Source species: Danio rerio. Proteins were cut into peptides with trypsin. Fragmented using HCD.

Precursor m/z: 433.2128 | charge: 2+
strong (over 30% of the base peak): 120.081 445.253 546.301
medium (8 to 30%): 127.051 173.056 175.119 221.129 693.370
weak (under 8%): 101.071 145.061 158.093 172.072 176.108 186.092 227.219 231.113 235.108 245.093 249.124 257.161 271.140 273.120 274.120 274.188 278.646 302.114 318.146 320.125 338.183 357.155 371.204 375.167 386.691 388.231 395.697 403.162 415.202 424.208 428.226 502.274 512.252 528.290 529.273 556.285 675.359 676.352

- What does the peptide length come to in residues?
  8 residues long.

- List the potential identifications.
  GDFTGNVR
How sure: almost certain, 99%

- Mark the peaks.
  [(120.081, "immonium F"), (145.061, "a2+"), (158.093, "y1-NH3+"), (172.072, "internal GN"), (173.056, "b2+"), (175.119, "y1+"), (221.129, "internal FT-CO"), (231.113, "internal FT-H2O"), (249.124, "internal FT"), (257.161, "y2-NH3+"), (271.140, "internal GNV"), (273.120, "internal TGN"), (274.188, "y2+"), (302.114, "b3-H2O+"), (320.125, "b3+"), (338.183, "y6-H2O++"), (371.204, "y3-NH3+"), (388.231, "y3+"), (395.697, "y7-H2O++"), (403.162, "b4-H2O+"), (424.208, "prec-H2O++"), (428.226, "y4-NH3+"), (445.253, "y4+"), (528.290, "y5-H2O+"), (529.273, "y5-NH3+"), (546.301, "y5+"), (675.359, "y6-H2O+"), (693.370, "y6+")]

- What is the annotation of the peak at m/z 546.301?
  The peak at m/z 546.301 is the ion y5+, which here means the last 5 residues (TGNVR), charge 1+.